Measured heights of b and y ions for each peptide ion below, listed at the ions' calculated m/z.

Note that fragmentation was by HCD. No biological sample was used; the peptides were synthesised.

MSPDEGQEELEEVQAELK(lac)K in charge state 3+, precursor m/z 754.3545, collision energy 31
[147.113, 621] "y1"|[219.080, 324] "b2"|[347.229, 545] "y2"|[394.729, 19] "y6^2+"|[431.159, 46] "b4"|[444.263, 231] "y7^2+"|[460.313, 356] "y3"|[508.785, 30] "y8^2+"|[560.202, 133] "b5"|[589.356, 497] "y4"|
[617.224, 18] "b6"|[660.393, 1000] "y5"|[694.369, 58] "y11^2+"|[745.282, 220] "b7"|[788.451, 864] "y6"|[874.325, 189] "b8"|[887.520, 447] "y7"|[1003.367, 420] "b9"|[1016.562, 254] "y8"|[1021.992, 9] "y17^2+"|
[1116.451, 115] "b10"|[1145.605, 193] "y9"|[1245.494, 164] "b11"|[1258.689, 102] "y10"|[1374.537, 31] "b12"|[1387.731, 36] "y11"|[1473.605, 24] "b13"|[1516.774, 25] "y12"|[1644.833, 10] "y13"

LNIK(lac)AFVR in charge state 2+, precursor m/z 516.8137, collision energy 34
[175.119, 458] "y1"|[228.134, 719] "b2"|[274.187, 70] "y2"|[341.218, 61] "b3"|[403.250, 146] "y6^2+"|[421.256, 171] "y3"|[492.293, 772] "y4"|[692.409, 1000] "y5"|[805.493, 769] "y6"|[919.536, 396] "y7"

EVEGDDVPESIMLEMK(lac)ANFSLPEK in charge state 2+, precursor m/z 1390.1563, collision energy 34
[147.113, 109] "y1"|[229.118, 205] "b2"|[276.155, 82] "y2"|[358.161, 90] "b3"|[373.208, 1000] "y3"|[415.182, 47] "b4"|[486.292, 183] "y4"|[530.209, 43] "b5"|[573.324, 168] "y5"|[645.236, 378] "b6"|
[720.393, 125] "y6"|[744.305, 173] "b7"|[834.436, 214] "y7"|[905.460, 330] "y15^2+"|[905.473, 330] "y8"|[1105.589, 204] "y9"|[1236.629, 187] "y10"|[1365.672, 263] "y11"|[1478.756, 184] "y12"|[1609.796, 189] "y13"|
[1722.880, 50] "y14"|[1809.912, 63] "y15"

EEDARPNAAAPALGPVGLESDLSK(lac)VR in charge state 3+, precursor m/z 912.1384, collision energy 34
[175.119, 484] "y1"|[274.187, 112] "y2"|[474.303, 83] "y3"|[477.717, 79] "b9^2+"|[513.236, 110] "b10^2+"|[561.336, 208] "y4"|[561.762, 70] "b11^2+"|[597.281, 103] "b12^2+"|[601.258, 67] "b5"|[674.420, 474] "y5"|
[686.378, 157] "y12^2+"|[771.430, 49] "y14^2+"|[789.446, 180] "y6"|[876.479, 507] "y7"|[883.390, 50] "b8"|[954.428, 197] "b9"|[1005.521, 488] "y8"|[1025.465, 970] "b10"|[1118.605, 298] "y9"|[1175.627, 1000] "y10"|
[1193.555, 299] "b12"|[1274.695, 168] "y11"|[1280.648, 101] "b25^2+"|[1306.639, 315] "b13"|[1363.660, 524] "b14"|[1371.748, 530] "y12"|[1428.769, 466] "y13"|[1541.853, 58] "y14"

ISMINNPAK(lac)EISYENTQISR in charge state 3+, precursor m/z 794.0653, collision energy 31
[175.119, 1000] "y1"|[201.123, 440] "b2"|[262.151, 848] "y2"|[332.164, 149] "b3"|[375.235, 280] "y3"|[424.217, 21] "y7^2+"|[505.749, 107] "y8^2+"|[549.265, 153] "y9^2+"|[559.291, 289] "b5"|[604.341, 194] "y5"|
[673.334, 262] "b6"|[718.384, 414] "y6"|[831.906, 32] "b14^2+"|[841.424, 141] "b8"|[847.427, 381] "y7"|[854.431, 161] "y14^2+"|[888.927, 46] "b15^2+"|[911.453, 47] "y15^2+"|[939.451, 82] "b16^2+"|[968.474, 140] "y16^2+"|
[1010.490, 436] "y8"|[1041.540, 79] "b9"|[1097.522, 963] "y9"|[1103.538, 24] "b19^2+"|[1170.582, 195] "b10"|[1210.606, 132] "y10"|[1283.666, 15] "b11"|[1339.649, 386] "y11"

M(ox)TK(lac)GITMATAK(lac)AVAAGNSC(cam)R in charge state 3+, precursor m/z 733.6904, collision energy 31
[175.119, 1000] "y1"|[249.090, 45] "b2"|[332.645, 57] "y6^2+"|[360.683, 40] "b6^2+"|[426.204, 86] "b7^2+"|[449.206, 525] "b3"|[461.722, 47] "b8^2+"|[506.228, 285] "b4"|[512.246, 239] "b9^2+"|[547.765, 80] "b10^2+"|
[593.246, 303] "y5"|[619.312, 542] "b5"|[647.823, 654] "b11^2+"|[664.283, 40] "y6"|[683.341, 262] "b12^2+"|[720.360, 444] "b6"|[732.875, 64] "b13^2+"|[790.880, 134] "y15^2+"|[834.389, 570] "y8"|[851.400, 409] "b7"|
[922.437, 243] "b8"|[975.990, 14] "y18^2+"|[1023.485, 146] "b9"|[1094.522, 321] "b10"|[1277.627, 18] "y12"

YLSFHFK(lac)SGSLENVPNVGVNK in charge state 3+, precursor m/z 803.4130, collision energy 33
[147.113, 33] "y1"|[261.156, 120] "y2"|[277.155, 71] "b2"|[360.224, 32] "y3"|[364.187, 16] "b3"|[364.208, 128] "y7^2+"|[413.743, 7] "y8^2+"|[417.246, 178] "y4"|[498.253, 7] "b7^2+"|[516.314, 96] "y5"|
[570.280, 9] "b9^2+"|[613.796, 44] "b10^2+"|[630.357, 73] "y6"|[648.314, 64] "b5"|[707.370, 24] "y14^2+"|[727.410, 1000] "y7"|[734.859, 15] "b12^2+"|[791.880, 7] "b13^2+"|[795.382, 62] "b6"|[826.478, 67] "y8"|
[841.415, 38] "b14^2+"|[940.521, 113] "y9"|[995.499, 139] "b7"|[996.497, 70] "b17^2+"|[1066.542, 21] "y19^2+"|[1069.564, 63] "y10"|[1082.531, 66] "b8"|[1139.552, 52] "b9"|[1226.584, 155] "b10"|[1339.668, 52] "b11"|
[1468.711, 69] "b12"|[1582.754, 62] "b13"|[1681.822, 21] "b14"

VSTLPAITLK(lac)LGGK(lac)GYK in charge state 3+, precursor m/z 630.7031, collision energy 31
[147.113, 146] "y1"|[187.108, 156] "b2"|[288.155, 160] "b3"|[310.176, 42] "y2"|[312.671, 47] "y5^2+"|[367.198, 456] "y3"|[397.724, 123] "y7^2+"|[401.239, 84] "b4"|[567.314, 33] "y4"|[569.329, 91] "b6"|
[624.335, 300] "y5"|[681.357, 854] "y6"|[682.413, 129] "b7"|[794.441, 1000] "y7"|[994.557, 572] "y8"|[1208.688, 190] "y10"|[1209.745, 161] "b11"|[1392.810, 120] "y12"

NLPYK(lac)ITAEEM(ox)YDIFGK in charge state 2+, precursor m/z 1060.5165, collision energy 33
[147.113, 240] "y1"|[204.134, 406] "y2"|[228.134, 235] "b2"|[325.187, 294] "b3"|[351.203, 724] "y3"|[464.287, 316] "y4"|[488.250, 93] "b4"|[579.314, 260] "y5"|[688.366, 219] "b5"|[742.377, 239] "y6"|
[801.451, 54] "b6"|[889.412, 173] "y7"|[902.498, 56] "b7"|[946.953, 104] "y15^2+"|[1018.455, 230] "y8"|[1147.498, 281] "y9"|[1218.535, 346] "y10"|[1319.582, 1000] "y11"|[1432.667, 616] "y12"|[1632.783, 171] "y13"|
[1892.899, 97] "y15"

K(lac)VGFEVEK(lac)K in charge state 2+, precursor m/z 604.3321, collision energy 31
[147.113, 173] "y1"|[300.192, 244] "b2"|[347.229, 282] "y2"|[357.213, 119] "b3"|[426.229, 22] "y6^2+"|[431.221, 11] "b7^2+"|[476.271, 139] "y3"|[504.274, 42] "y8^2+"|[504.282, 42] "b4"|[531.279, 7] "b8^2+"|
[575.340, 110] "y4"|[633.324, 101] "b5"|[704.383, 136] "y5"|[732.393, 11] "b6"|[851.451, 49] "y6"|[861.435, 30] "b7"|[908.472, 1000] "y7"|[1007.541, 156] "y8"|[1061.551, 3] "b8"